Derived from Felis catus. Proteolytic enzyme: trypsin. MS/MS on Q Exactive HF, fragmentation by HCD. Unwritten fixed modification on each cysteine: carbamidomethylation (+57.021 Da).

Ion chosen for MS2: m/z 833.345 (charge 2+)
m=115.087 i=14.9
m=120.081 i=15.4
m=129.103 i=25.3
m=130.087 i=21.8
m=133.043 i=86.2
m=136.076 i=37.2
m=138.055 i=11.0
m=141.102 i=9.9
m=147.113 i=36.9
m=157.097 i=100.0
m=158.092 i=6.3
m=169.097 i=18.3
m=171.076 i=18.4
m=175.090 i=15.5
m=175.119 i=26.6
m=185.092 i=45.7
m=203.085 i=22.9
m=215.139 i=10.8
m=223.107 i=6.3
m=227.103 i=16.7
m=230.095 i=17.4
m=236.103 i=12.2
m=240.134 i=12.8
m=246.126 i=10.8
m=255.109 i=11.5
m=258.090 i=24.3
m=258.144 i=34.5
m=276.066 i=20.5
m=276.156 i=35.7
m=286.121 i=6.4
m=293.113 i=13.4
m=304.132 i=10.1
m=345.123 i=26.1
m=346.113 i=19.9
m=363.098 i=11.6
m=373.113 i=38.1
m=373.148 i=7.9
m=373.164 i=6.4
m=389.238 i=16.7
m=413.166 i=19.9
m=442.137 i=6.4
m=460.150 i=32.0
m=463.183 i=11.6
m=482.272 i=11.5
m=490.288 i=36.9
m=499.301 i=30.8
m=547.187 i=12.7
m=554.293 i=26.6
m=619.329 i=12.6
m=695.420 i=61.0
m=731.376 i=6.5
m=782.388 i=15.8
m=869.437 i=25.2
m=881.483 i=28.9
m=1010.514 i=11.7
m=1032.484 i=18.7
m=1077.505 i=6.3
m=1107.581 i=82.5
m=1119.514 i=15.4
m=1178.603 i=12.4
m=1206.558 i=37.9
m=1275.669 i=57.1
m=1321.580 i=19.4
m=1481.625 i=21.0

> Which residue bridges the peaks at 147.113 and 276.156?
The peaks are 129.043 apart, matching glutamate (E) with residue mass 129.043.

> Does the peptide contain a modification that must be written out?
No, none to report.

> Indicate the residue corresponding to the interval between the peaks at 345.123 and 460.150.
Gap 115.027: aspartate (D), residue mass 115.027.

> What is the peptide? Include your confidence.
1. SPCDSSYSYETIEK, secure, 99%

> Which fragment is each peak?
y1-H2O at 129.10, y1-NH3 at 130.09, imm(C(cam)) at 133.04, imm(Y) at 136.08, y1 at 147.11, a2 at 157.10, b2 at 185.09, int TI at 215.14, int PC-CO at 230.10, int PC at 258.09, y2-H2O at 258.14, int CD at 276.07, y2 at 276.16, int YE at 293.11, b3 at 345.12, int CDS at 363.10, y3 at 389.24, b4-H2O at 442.14, b4 at 460.15, y4 at 490.29, b5 at 547.19, y5 at 619.33, y6 at 782.39, y7 at 869.44, y8 at 1032.48, y9 at 1119.51, y10 at 1206.56, y11 at 1321.58, y12 at 1481.63
Probably mixed in: MATSPAPEGEPVPQVR (2+), giving y1 at 175.12, b2 at 203.09, b3 at 304.13, y4 at 499.30, y6 at 695.42, y8 at 881.48, y10 at 1107.58, y12 at 1275.67